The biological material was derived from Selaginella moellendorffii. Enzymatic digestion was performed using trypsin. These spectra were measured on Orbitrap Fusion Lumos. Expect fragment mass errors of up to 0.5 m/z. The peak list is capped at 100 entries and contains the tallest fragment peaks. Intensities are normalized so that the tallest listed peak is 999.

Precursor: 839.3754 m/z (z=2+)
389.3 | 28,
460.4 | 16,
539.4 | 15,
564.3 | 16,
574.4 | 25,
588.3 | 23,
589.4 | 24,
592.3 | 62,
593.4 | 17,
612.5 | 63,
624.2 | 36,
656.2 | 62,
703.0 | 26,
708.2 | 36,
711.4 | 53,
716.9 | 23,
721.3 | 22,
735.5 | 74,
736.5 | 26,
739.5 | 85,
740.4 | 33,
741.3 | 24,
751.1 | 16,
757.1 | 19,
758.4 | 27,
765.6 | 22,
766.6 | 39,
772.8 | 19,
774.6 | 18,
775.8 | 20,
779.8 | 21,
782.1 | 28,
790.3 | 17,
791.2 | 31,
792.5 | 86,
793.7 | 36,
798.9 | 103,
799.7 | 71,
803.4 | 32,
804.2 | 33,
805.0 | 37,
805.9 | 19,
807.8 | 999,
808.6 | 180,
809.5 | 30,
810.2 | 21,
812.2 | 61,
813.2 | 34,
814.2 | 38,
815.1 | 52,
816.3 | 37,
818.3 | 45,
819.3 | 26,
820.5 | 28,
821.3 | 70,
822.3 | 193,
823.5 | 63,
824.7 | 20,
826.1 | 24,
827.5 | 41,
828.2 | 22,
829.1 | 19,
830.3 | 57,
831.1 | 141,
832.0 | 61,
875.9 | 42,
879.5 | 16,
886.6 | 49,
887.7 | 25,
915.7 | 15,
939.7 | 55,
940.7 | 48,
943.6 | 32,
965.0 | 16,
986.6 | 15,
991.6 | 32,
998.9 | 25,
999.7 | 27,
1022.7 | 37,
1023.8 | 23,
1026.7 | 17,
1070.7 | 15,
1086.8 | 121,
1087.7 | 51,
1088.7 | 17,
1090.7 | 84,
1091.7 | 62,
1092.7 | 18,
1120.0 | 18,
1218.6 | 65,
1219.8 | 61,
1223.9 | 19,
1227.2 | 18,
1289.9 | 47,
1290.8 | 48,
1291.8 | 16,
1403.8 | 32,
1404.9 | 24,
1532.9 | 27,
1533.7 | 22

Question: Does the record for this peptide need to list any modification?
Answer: Yes. Reportable: cyclisation to pyroglutamate on the N-terminus and oxidation on M7.

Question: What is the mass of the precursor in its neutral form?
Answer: Take the m/z, subtract 1.00728, multiply what remains by 2, and you get 1676.736 Da.

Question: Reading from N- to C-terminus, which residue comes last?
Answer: That is lysine (K).

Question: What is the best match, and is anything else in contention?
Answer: [Gln->pyro-Glu]-QQQSHFM[Oxidation]GFQANQK
Confidence in the match: near certain

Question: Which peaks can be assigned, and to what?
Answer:
1086.8 y9
792.5 y7
739.5 b6
1090.7 b9
735.5 y6
1218.6 b10
592.3 b5
1091.7 b9 isotope
1219.8 b10 isotope
939.7 y8
1087.7 y9 isotope
886.6 b7
1290.8 b11 isotope
1289.9 b11
793.7 y7 isotope
740.4 b6 isotope
1403.8 b12
943.6 b8
389.3 y3
736.5 y6 isotope
887.7 b7 isotope
574.4 b5-H2O
1404.9 b12 isotope
593.4 b5 isotope

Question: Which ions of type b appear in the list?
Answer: b5, b6, b7, b8, b9, b10, b11 and b12.

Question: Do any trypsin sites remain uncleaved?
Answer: Missed cleavages: none.

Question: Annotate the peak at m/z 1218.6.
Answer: Ion b10 is the peak at m/z 1218.6: the first 10 residues (QQQSHFMGFQ), charge 1+.